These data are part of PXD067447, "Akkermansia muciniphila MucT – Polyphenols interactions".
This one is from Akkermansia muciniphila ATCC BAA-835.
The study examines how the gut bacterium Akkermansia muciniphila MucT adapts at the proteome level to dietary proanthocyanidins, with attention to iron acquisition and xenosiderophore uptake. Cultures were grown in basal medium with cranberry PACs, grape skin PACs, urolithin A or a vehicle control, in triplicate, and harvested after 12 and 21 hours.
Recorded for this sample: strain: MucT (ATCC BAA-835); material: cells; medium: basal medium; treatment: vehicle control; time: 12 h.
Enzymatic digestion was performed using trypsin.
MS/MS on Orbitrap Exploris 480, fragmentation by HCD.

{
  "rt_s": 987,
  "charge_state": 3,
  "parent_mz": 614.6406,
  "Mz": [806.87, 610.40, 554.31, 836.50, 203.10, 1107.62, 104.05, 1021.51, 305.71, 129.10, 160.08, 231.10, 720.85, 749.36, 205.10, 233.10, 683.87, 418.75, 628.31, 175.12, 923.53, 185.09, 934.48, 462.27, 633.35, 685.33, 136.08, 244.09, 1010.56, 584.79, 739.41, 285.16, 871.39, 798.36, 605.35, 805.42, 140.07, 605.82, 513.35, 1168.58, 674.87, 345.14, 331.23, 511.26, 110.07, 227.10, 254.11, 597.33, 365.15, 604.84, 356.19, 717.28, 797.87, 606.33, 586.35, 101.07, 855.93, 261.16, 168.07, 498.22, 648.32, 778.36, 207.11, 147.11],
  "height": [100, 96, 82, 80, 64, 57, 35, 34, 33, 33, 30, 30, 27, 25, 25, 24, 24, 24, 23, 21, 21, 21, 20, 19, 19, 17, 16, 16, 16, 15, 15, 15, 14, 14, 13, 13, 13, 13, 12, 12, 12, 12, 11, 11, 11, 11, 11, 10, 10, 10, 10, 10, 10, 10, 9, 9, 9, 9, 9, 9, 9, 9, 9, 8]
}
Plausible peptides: {"MTDQTGTPSSPEPPKLR": 0.99}
Monoisotopic mass: 1840.8989 Da | Mass error: +0.6 ppm | Matched intensity: 50% | Bond coverage: 12 of 16 | From protein: Uncharacterized protein (Amuc_0126, B2ULS6) | Position in protein: 1-17 | Taxon: Akkermansia muciniphila | Observed mass: 1840.900 Da | Residues whose order the peaks leave open: D3-Q4, P11-E12, P14-L16
Interpreted peaks:
m/z 101.07: imm Q
m/z 104.05: imm M
m/z 175.12: y1
m/z 185.09: int. PS
m/z 205.10: a2
m/z 227.10: int. PE
m/z 233.10: b2
m/z 244.09: int. DQ
m/z 305.71: y5^2
m/z 345.14: int. TDQ
m/z 418.75: y7^2
m/z 462.27: y8^2
m/z 498.22: int. PSSPE
m/z 513.35: y4
m/z 554.31: y10^2
m/z 604.84: y11^2
m/z 610.40: y5
m/z 633.35: y12^2
m/z 674.87: y13-18^2
m/z 683.87: y13^2
m/z 805.42: y15^2
m/z 836.50: y7
m/z 855.93: y16^2
m/z 923.53: y8
m/z 1010.56: y9
m/z 1107.62: y10
Probably co-isolated: TEGDANSFSGKTNEMVR (3+), giving b2 231.10, y5 648.32, y6 749.36, y8 934.48, y9 1021.51, y10 1168.58